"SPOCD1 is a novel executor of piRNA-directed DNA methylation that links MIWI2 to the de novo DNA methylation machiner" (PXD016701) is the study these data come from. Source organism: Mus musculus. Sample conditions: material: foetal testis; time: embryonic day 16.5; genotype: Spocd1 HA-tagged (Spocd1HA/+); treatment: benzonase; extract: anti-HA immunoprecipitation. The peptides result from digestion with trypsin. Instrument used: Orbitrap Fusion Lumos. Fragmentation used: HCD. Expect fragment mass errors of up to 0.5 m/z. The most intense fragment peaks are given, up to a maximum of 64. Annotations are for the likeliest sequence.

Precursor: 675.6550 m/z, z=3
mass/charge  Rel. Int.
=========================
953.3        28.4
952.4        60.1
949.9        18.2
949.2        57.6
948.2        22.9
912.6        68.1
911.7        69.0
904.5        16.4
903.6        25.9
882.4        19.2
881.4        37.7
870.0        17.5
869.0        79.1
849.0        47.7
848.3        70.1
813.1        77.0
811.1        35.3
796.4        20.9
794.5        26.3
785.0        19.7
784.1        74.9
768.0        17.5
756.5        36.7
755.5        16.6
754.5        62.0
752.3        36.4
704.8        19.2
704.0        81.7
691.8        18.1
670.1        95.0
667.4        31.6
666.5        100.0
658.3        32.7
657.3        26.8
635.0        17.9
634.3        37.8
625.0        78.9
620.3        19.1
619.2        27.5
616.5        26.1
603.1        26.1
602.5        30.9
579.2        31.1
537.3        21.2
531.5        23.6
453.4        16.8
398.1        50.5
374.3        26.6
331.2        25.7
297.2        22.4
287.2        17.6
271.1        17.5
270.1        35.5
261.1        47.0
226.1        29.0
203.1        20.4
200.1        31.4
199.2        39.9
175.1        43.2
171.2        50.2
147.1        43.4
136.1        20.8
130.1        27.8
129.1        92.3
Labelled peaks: y6 (666.5) | y12++ (704.0) | y15++ (869.0) | y13++ (784.1) | y16++ (949.2) | a2 (261.1) | y1 (175.1) | b13++ (752.3) | y2-H2O (270.1) | y6 13C (667.4) | y5 (579.2) | b5 (619.2) | y7 (794.5) | b10++ (616.5) | y8-H2O++ (453.4)
Candidate: KC(+57.02)GIC(+57.02)PQEEEKSGFSLR
Probability correct: 0.99
Formula: C84H137N25O29S2
Theoretical neutral mass: 2023.9455 Da
Intensity explained: 29%
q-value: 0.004
Source protein: SPOC domain-containing protein 1 (Spocd1, B1ASB6)
Taxon: Mus musculus
Neutral mass: 2023.943 Da
Order not fixed by the main ion series: G3-I4, P6-E10, F14-L16